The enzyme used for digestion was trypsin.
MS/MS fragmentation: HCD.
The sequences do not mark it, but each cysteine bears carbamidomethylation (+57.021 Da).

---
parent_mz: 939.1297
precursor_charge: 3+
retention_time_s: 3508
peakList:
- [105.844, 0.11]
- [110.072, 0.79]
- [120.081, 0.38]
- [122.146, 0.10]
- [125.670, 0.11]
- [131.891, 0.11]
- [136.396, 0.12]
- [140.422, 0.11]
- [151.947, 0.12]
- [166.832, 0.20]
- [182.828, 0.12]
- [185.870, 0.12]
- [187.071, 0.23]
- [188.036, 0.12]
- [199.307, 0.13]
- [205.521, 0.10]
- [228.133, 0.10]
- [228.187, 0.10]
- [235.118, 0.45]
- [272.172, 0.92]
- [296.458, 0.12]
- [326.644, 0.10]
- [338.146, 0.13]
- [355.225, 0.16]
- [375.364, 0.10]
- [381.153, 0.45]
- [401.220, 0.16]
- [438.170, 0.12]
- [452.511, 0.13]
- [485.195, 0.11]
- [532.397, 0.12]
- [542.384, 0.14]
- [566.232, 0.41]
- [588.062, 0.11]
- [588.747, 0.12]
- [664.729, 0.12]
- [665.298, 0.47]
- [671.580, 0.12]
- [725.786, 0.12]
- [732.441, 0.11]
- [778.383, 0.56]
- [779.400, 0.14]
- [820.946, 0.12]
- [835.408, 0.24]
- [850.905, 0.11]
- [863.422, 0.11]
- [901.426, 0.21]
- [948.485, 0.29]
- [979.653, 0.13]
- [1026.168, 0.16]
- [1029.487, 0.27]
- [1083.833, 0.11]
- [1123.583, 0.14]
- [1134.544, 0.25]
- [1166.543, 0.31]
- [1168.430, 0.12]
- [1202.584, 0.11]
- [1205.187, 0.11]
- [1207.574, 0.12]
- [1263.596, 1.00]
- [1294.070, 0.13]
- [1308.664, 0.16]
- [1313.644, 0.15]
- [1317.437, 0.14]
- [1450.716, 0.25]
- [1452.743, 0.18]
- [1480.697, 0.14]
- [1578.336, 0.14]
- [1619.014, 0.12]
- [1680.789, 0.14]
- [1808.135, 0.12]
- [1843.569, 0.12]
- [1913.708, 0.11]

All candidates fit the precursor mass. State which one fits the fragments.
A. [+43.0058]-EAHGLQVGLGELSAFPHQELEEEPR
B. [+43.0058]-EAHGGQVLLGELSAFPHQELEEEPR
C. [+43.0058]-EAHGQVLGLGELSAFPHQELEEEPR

Answer: C ([+43.0058]-EAHGQVLGLGELSAFPHQELEEEPR). Matched ions (b and y): 12 for A, 11 for B and 14 for C.

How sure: 99%
Peak labels: immonium H = 110.072, immonium F = 120.081, int GE = 187.071, int QV = 228.133, int PH = 235.118, y2 = 272.172, b3 = 381.153, y3 = 401.220, b4 = 438.170, b5 = 566.232, b6 = 665.298, b7 = 778.383, b8 = 835.408, y7 = 901.426, b9 = 948.485, y8 = 1029.487, b11 = 1134.544, y9 = 1166.543, y10 = 1263.596, y24-NH3²⁺ = 1313.644